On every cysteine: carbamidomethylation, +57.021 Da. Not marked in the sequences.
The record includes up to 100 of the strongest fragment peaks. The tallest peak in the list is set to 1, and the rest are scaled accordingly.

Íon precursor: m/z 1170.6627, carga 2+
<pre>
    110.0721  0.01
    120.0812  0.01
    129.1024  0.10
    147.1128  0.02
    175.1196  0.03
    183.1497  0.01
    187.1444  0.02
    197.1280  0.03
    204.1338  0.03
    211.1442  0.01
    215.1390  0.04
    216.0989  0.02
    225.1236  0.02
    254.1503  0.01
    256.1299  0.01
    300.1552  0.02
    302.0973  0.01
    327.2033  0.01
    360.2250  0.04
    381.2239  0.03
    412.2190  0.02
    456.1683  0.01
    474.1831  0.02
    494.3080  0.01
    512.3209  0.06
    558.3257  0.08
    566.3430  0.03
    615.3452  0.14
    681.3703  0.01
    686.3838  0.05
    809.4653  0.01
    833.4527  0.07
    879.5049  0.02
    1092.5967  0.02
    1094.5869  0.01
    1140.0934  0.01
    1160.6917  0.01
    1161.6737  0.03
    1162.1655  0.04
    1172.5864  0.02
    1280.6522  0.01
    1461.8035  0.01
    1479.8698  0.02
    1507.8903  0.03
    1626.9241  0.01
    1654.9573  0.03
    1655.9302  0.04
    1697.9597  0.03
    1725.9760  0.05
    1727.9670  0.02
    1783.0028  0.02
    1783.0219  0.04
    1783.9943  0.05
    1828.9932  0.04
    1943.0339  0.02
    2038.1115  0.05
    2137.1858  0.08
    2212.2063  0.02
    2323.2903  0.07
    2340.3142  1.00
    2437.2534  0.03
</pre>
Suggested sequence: VGLKNPNRPIASFIFAGPTGVGK (confidence 99%)
Modified residues: none
Monoisotopic mass: 2339.3114 Da
Precursor error: -0.2 ppm
Explained intensity: 73%
Cleavages seen: 13 of 22
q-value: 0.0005
Source protein: Clp R domain-containing protein (LOC100825356, I1ITH3)
Neutral mass: 2339.311 Da
Order not fixed by the main ion series: V1-K4, P6-N7, P9-A11, S12-I14, P18-T19
Assigned peaks: 120.08 is F immonium, 129.10 is a2, 147.11 is y1, 204.13 is y2, 256.13 is int GPT, 360.23 is y4, 412.22 is int PTGVG, 494.31 is b5-H2O, 512.32 is b5, 558.33 is y6, 615.35 is y7, 686.38 is y8, 809.47 is y16++, 833.45 is y9, 879.50 is b8, 1160.69 is b11, 1161.67 is parent-H2O++, 1162.17 is parent-NH3++, 1461.80 is y15, 1507.89 is b14, 1654.96 is b15, 1725.98 is b16, 1783.00 is b17, 1828.99 is y18, 1943.03 is y19, 2038.11 is b20, 2137.19 is b21, 2340.31 is parent

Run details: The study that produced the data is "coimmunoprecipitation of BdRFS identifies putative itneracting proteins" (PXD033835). The specimen is from Brachypodium distachyon. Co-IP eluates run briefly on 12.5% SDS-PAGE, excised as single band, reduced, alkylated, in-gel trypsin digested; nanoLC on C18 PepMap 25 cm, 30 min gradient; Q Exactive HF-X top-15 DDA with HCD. Experimental condition: material: leaf; health: healthy; extract: co-immunoprecipitation eluate, in-gel trypsin digest. The digest was prepared with trypsin. The peak lists were processed by MaxQuant, which moves fragments of known charge to their 1+ m/z.